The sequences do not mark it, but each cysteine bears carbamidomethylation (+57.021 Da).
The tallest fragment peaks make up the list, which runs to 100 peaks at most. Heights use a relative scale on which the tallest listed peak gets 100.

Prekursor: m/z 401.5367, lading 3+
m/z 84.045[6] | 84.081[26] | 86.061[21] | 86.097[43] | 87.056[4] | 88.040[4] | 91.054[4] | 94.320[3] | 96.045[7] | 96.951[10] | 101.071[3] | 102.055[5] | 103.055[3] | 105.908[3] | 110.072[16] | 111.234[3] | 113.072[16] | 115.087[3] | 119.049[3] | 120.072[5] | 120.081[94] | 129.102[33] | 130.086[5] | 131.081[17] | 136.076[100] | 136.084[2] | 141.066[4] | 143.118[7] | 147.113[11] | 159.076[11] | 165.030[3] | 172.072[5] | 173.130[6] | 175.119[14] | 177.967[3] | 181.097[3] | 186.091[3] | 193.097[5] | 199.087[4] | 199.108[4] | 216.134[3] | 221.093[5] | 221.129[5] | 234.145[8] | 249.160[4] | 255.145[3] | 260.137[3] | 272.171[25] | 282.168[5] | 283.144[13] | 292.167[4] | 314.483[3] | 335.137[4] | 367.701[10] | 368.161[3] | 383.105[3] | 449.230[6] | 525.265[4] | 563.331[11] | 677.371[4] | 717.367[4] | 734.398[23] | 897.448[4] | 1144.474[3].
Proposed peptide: GTFYGNYKPR (99%)
Modifications: none
Elemental formula: C56H79N15O15
Theoretical neutral mass: 1201.5880 Da
Cleavages seen: 7 of 9
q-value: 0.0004
Matched peaks: 84.081 (K-NH3 immonium); 87.056 (N immonium); 120.081 (F immonium); 131.081 (a2); 136.076 (Y immonium); 141.066 (b2-H2O); 159.076 (b2); 172.072 (int. GN); 175.119 (y1); 193.097 (int. YG-CO); 221.093 (int. YG); 255.145 (y2-NH3); 272.171 (y2); 282.168 (y4^2); 292.167 (int. YK); 335.137 (int. YGN); 367.701 (y6^2); 368.161 (int. FYG); 449.230 (y7^2); 563.331 (y4); 677.371 (y5); 717.367 (y6-NH3); 734.398 (y6); 897.448 (y7)

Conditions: Proteins were subjected to digestion with trypsin. The data were collected using HCD fragmentation.